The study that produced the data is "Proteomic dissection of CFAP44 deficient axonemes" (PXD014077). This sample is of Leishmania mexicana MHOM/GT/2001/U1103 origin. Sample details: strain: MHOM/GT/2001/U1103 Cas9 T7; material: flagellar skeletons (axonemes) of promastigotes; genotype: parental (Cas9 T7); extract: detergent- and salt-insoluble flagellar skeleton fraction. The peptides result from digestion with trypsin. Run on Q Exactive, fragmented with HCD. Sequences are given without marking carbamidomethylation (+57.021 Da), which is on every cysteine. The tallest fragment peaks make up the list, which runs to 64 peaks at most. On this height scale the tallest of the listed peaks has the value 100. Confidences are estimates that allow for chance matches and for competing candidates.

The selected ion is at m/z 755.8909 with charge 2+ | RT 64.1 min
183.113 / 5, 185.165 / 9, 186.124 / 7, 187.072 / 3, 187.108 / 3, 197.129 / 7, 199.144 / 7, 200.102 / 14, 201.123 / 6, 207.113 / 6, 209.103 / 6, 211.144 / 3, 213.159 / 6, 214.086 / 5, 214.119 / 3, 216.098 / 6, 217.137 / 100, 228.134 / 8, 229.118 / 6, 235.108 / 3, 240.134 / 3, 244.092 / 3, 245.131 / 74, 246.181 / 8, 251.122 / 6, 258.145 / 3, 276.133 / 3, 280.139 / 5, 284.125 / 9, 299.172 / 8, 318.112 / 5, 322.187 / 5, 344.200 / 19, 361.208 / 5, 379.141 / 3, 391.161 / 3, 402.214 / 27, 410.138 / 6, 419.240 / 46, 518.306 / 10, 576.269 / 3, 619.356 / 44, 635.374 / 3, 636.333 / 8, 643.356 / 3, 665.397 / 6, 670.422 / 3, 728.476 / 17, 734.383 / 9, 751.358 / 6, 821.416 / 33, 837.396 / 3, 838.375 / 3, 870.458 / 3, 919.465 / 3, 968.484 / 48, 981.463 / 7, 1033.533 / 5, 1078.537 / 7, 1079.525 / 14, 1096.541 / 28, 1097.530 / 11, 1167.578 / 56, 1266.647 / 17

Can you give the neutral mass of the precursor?
1509.767 Da, the result of (m/z minus 1.00728) times 2.

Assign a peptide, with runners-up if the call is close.
- MLVAQFSDTVPFR (prob. 0.99)

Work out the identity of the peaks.
217.137 a2, 245.131 b2, 1167.578 y10, 968.484 y8, 419.240 y3, 619.356 y5, 821.416 y7, 1096.541 y9, 402.214 y3-NH3, 344.200 b3, 1266.647 y11, 1079.525 y9-NH3, 200.102 int AQ, 518.306 y4, 185.165 int LV-CO, 734.383 y6, 299.172 int VAQ, 197.129 int VP, 1078.537 y9-H2O, 201.123 int TV, 207.113 int FS-CO, 213.159 int LV, 322.187 y2, 183.113 int TV-H2O, 276.133 int QF, 235.108 int FS

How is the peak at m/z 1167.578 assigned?
The signal at m/z 1167.578 corresponds to y10, namely the last 10 residues (AQFSDTVPFR), charge 1+.

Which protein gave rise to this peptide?
DNAj-like protein (LMXM_33_2430, E9B529), residues 485 to 497.